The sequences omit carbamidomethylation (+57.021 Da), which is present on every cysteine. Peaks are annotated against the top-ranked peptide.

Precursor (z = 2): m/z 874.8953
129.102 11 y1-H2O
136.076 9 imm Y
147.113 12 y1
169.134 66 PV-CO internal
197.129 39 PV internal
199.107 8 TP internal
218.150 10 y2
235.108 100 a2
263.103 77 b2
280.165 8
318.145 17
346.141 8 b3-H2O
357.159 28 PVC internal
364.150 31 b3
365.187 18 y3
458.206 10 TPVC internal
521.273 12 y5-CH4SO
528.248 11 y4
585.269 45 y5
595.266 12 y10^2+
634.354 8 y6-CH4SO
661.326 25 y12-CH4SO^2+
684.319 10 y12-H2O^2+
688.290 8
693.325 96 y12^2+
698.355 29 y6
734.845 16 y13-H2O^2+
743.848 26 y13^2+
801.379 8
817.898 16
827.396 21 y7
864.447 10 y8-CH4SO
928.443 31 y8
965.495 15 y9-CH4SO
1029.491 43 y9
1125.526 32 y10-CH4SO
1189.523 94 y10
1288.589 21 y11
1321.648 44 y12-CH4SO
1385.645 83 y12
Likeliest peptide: DFTPVCTTELGYM(ox)AK (99%)
Modifications: oxidation on M13
Monoisotopic mass: 1747.7797 Da
Precursor error: -2.1 ppm
Matched intensity: 95%
Backbone bonds with an ion: 13 of 14
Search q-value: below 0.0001
Neutral mass: 1747.776 Da
Order taken from the database: D1-F2

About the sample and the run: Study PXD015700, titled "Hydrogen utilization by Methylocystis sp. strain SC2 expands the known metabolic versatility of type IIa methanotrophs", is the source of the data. Taxon: Methylocystis hydrogenophila. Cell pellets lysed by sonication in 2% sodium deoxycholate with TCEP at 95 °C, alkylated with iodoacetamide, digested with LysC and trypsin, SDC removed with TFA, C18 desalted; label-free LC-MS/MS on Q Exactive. Digestion protease: trypsin. The instrument was Q Exactive.